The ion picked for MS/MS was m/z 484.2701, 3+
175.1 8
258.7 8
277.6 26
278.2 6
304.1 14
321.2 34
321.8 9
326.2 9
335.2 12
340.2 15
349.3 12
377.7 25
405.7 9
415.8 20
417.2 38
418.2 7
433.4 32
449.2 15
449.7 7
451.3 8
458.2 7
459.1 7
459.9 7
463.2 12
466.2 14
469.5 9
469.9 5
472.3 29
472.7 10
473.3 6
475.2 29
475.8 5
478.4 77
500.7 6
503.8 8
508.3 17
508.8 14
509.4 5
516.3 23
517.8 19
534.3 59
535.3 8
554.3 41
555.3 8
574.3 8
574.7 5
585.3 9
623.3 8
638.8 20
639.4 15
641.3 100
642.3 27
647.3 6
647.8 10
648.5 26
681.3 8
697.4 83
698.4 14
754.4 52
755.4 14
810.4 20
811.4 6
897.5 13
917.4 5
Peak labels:
641.3: y5
697.4: b3
478.4: prec-18^3
534.3: b2
754.4: y6
554.3: y4
417.2: y3
321.2: y5^2
433.4: b1
642.3: y5 13C
277.6: y4^2
377.7: y6^2
516.3: b2-18
810.4: b4
638.8: b8^2
517.8: b6^2
449.2: b5^2
304.1: y2
508.8: b6-18^2
698.4: b3 13C
755.4: y6 13C
897.5: b5
405.7: b4^2
574.3: b7^2
555.3: y4 13C
535.3: b2 13C
175.1: y1
623.3: y5-18
459.1: y7^2
418.2: y3 13C
811.4: b4 13C
500.7: y8-18^2
917.4: y7
Candidate: [TMTpro]-QTYLSHLER (confidence 99%)
Mods: a TMTpro tag on the N-terminus
Chemical formula: C58[13C]7H104N16[15N]2O19
Precursor error: -1.1 ppm
Share of listed intensity explained: 71%
Bond coverage: 8 of 8
Observed mass: 1449.788 Da
Order not shown by the fragments: none

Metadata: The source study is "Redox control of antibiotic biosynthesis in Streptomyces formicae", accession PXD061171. The origin of the sample is Streptomyces formicae. The sample: material: whole-cell biomass; medium: SFM agar; time: 5 days growth. Protease used: trypsin. The mass spectrometer used was Orbitrap Eclipse, with CID as the fragmentation method. Fragment masses are of low resolution, good to about 0.5 m/z.